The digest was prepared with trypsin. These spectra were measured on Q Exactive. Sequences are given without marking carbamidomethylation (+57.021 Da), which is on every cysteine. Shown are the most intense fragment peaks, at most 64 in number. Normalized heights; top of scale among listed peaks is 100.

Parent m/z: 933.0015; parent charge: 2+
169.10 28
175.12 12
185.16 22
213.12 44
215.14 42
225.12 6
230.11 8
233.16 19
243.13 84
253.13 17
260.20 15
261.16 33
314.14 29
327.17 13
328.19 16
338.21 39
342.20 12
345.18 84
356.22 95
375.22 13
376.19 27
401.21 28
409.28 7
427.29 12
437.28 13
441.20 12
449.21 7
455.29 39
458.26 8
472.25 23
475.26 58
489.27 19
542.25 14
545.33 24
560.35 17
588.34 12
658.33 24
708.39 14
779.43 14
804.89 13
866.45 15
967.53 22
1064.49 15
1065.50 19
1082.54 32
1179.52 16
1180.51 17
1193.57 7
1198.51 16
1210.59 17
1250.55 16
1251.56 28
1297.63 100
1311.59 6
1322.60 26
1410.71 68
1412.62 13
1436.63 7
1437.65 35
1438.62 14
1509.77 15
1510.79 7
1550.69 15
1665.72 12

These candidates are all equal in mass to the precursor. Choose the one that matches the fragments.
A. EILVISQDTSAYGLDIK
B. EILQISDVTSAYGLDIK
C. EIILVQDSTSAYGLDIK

A. Matches among the b and y ions: 15 for A, 10 for B and 11 for C.

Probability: 0.99
Ions assigned:
a2	215.14
b2-H2O	225.12
b2	243.13
y2	260.20
b3-H2O	338.21
internal LDI	342.20
b3	356.22
y3	375.22
a4	427.29
b4-H2O	437.28
internal YGLD	449.21
b4	455.29
y9-H2O++	475.26
y5	545.33
y6	708.39
y7	779.43
y8	866.45
y9	967.53
y10-NH3	1065.50
y10	1082.54
y11-NH3	1193.57
y11	1210.59
y12	1297.63
y13	1410.71
y14	1509.77
Another precursor seems to contribute: TPDLDAADCFVWAPER, charge 2, m/z 931.92; its peaks: y1 175.12, b3 314.14, y3 401.21, y4 472.25, b5 542.25, y5 658.33, y12 1436.63